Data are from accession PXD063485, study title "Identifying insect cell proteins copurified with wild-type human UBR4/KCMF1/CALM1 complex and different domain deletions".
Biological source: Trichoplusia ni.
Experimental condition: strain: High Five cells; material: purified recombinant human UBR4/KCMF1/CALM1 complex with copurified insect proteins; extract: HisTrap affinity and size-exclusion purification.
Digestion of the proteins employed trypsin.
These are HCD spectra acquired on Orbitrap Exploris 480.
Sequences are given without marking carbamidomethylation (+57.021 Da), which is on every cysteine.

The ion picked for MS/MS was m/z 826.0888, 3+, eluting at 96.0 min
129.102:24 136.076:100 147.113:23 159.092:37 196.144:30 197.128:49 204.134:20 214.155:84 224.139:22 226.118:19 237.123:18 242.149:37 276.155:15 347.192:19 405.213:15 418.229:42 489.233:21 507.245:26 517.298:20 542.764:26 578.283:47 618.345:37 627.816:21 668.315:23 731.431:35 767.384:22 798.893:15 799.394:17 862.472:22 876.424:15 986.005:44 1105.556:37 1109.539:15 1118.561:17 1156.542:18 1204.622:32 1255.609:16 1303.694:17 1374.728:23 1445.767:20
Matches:
1) QLYTPQYHAAVVNEMLTVAAEK | 99%
Modified residues: none
Formula: C111H174N28O34S
Calculated mass: 2475.2468 Da
Mass error: -0.9 ppm
Explained intensity: 83%
Bonds covered: 16 of 21
Protein: Eukaryotic translation initiation factor 4 gamma 3 isoform X1 (LOC113495640, A0A7E5VPR5)
Protein positions: 1487-1508
Taxon: Trichoplusia ni
Residues the ladder does not order: Q1-L2, P5-H8, N13-E14
Peak labels:
imm(Y) 136.076
a2 214.155
b10-H2O++ 578.283
y18++ 986.005
y4 418.229
y6 618.345
b2 242.149
y10 1105.556
y7 731.431
y11 1204.622
b9-H2O++ 542.764
b8-H2O++ 507.245
y1-H2O 129.102
y1 147.113
PQYHAA internal 668.315
y13 1374.728
b2-H2O 224.139
y8 862.472
b4-NH3 489.233
b11-H2O++ 627.816
y14 1445.767
y5 517.298
y3 347.192
PQ internal 226.118
b10-NH3 1156.542
y12 1303.694
b14-H2O++ isotope 799.394
b11-NH3 1255.609
b14-H2O++ 798.893
y20-NH3++ 1109.539
b3 405.213
b7-H2O 876.424
y2 276.155